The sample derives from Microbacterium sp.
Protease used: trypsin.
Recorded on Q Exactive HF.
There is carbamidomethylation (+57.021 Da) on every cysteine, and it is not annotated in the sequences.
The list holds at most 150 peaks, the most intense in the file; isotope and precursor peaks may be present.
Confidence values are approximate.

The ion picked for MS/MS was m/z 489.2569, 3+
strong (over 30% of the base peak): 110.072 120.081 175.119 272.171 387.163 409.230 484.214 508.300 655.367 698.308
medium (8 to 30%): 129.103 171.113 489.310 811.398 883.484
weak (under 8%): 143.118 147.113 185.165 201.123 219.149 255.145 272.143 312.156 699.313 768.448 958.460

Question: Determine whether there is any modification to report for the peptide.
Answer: Nope.

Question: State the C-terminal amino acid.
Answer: Residue: arginine (R).

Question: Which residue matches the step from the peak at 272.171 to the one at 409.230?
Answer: The two peaks differ by 137.059; this matches histidine (H), residue mass 137.059.

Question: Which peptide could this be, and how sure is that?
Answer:
1. RDDPVDLFVHPR (very strong)

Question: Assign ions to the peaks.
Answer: 175.119 [y1]; 272.171 [y2]; 409.230 [y3]; 508.300 [y4]; 655.367 [y5]; 768.448 [y6]; 883.484 [y7]; 387.163 [b3]; 484.214 [b4]; 698.308 [b6]; 811.398 [b7]; 958.460 [b8]; 255.145 [y2-NH3]; 312.156 [int DPV]; 110.072 [imm H]; 120.081 [imm F]; 699.313 [b6 isotope]

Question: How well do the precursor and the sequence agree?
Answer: Computed m/z 489.2564, giving +1.0 ppm error.